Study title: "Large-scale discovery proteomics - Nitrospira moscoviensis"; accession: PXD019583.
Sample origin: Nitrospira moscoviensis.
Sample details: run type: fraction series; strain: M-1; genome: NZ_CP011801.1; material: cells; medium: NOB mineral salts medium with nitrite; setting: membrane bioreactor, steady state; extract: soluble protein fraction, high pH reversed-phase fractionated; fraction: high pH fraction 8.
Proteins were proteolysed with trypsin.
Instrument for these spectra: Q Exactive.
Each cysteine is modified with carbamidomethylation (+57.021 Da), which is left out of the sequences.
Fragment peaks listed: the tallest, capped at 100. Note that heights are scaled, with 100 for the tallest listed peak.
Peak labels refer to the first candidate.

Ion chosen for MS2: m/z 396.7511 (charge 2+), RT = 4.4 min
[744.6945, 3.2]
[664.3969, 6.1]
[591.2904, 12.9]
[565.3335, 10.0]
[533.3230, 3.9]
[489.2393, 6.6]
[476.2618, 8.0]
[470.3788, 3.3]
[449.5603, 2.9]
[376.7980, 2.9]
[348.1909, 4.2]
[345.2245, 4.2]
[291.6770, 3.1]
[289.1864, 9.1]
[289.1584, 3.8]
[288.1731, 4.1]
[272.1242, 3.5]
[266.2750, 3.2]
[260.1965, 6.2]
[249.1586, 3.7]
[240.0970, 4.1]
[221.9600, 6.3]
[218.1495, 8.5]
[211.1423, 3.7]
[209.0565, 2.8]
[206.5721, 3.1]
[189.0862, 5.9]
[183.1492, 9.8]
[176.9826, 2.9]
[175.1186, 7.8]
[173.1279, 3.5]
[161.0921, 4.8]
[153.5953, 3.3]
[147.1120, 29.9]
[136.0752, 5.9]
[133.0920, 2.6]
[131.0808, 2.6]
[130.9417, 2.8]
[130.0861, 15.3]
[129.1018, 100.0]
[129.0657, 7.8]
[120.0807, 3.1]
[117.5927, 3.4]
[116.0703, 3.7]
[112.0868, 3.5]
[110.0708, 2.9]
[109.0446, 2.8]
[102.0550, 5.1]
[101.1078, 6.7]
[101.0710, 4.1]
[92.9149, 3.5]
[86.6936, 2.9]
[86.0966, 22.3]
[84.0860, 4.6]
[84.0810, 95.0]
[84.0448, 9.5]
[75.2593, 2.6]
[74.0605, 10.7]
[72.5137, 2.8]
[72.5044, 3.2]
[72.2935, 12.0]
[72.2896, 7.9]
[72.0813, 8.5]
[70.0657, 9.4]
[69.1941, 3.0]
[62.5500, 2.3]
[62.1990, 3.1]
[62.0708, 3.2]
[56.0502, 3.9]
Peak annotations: y1 147.11, y2 218.15, y3 289.19, y5 565.33, y6 664.40, y1-H2O 129.10, y1-NH3 130.09, b2-NH3 211.14, a1 101.11, internal YLA 348.19, immonium V 72.08, immonium K-NH3 84.08, immonium L/I 86.10, immonium Y 136.08
Proposed sequence: KVYLAAK
Probability correct: 0.99
Other possibilities: n/a
PTMs: none
Theoretical neutral mass: 791.4905 Da
Precursor error: -3.6 ppm